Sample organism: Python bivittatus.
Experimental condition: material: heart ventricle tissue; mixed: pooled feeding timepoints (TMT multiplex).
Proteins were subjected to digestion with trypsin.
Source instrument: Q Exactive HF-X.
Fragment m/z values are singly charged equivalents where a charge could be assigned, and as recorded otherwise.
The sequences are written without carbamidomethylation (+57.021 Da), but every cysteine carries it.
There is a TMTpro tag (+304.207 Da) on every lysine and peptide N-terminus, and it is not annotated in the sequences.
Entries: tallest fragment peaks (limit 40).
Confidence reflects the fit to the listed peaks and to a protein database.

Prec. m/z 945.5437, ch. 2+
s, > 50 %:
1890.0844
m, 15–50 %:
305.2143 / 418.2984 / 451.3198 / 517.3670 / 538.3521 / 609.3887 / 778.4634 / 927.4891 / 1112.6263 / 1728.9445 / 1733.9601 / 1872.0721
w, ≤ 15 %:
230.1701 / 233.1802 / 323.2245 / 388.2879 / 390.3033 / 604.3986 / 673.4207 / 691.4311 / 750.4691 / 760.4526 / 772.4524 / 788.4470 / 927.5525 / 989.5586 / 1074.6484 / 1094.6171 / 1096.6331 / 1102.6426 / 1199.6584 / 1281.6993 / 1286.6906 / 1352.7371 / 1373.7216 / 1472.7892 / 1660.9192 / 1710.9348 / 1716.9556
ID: not identified
Observed mass: 1889.073 Da